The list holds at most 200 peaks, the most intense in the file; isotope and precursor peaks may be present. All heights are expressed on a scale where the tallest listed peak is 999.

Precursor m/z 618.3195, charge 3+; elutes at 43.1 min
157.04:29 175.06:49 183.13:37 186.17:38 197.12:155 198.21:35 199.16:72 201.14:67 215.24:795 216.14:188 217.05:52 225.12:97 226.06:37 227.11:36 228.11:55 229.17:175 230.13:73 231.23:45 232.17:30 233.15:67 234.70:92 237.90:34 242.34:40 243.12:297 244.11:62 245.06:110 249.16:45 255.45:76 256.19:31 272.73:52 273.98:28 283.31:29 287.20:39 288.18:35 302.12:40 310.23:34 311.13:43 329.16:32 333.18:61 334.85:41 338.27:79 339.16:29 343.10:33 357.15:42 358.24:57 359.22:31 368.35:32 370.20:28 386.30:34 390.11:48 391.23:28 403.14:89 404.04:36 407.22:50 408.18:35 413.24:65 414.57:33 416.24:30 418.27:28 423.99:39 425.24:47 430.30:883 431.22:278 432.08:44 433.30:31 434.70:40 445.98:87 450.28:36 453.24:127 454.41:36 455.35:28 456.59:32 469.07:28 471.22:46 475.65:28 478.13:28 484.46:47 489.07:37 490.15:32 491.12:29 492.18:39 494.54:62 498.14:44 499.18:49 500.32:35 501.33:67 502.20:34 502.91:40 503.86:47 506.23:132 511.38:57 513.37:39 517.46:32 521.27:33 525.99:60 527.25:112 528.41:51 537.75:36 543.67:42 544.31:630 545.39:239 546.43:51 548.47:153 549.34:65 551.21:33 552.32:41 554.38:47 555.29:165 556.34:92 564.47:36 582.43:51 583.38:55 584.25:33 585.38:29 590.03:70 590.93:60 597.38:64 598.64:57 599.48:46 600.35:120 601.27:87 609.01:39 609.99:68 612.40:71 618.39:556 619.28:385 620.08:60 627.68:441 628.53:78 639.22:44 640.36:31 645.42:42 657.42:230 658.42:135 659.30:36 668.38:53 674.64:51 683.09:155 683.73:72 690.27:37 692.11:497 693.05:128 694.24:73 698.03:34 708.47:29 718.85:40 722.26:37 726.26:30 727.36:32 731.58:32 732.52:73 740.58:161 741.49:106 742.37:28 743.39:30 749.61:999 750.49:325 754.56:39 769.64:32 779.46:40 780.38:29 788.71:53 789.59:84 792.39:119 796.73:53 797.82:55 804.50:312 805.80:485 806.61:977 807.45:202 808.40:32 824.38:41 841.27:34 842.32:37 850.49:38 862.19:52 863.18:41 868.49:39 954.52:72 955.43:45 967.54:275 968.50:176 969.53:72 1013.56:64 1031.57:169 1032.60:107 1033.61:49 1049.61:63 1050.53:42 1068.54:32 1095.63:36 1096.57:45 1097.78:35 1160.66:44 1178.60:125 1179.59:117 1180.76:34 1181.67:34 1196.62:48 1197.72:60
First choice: ELLDEGTKYFINPTGR
Probability correct: 0.99
Also possible: none found
PTMs: none
Precursor mass error: -0.0 ppm
Explained intensity: 42%
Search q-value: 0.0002
Residues whose order the peaks leave open: E1-L2, G6-T7, P13-R16
Annotated peaks: 215.24 [a_2+]; 225.12 [b_2-H2O+]; 243.12 [b_2+]; 430.30 [y_4+]; 431.22 [y_4+ iso1]; 453.24 [b_4-H2O+]; 454.41 [b_4-H2O+ iso1]; 527.25 [y_5-NH3+]; 528.41 [y_5-NH3+ iso1]; 544.31 [y_5+]; 545.39 [y_5+ iso1]; 548.47 [y_9++]; 600.35 [b_5+]; 627.68 [y_11++]; 657.42 [y_6+]; 683.09 [y_12-H2O++]; 692.11 [y_12++]; 740.58 [y_13-H2O++]; 749.61 [y_13++]; 804.50 [y_7+]; 805.80 [y_14++]; 967.54 [y_8+]; 968.50 [y_8+ iso1]; 1031.57 [b_9-H2O+]; 1032.60 [b_9-H2O+ iso1]; 1049.61 [b_9+]; 1050.53 [b_9+ iso1]; 1095.63 [y_9+]

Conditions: Conditions of this sample: organism: Ruminiclostridium cellulolyticum + Desulfovibrio vulgaris + Methanospirillum hungatei + Methanosaeta concilii; strain: H10 + Hildenborough + JF-1 + GP6; material: cells (quad-culture cell pellet); medium: modified VM medium with 10 g/L cellulose. Proteins were digested with trypsin. Precursors were fragmented using HCD; instrument: LTQ Orbitrap Elite. Fragment m/z values are accurate only to about 0.5.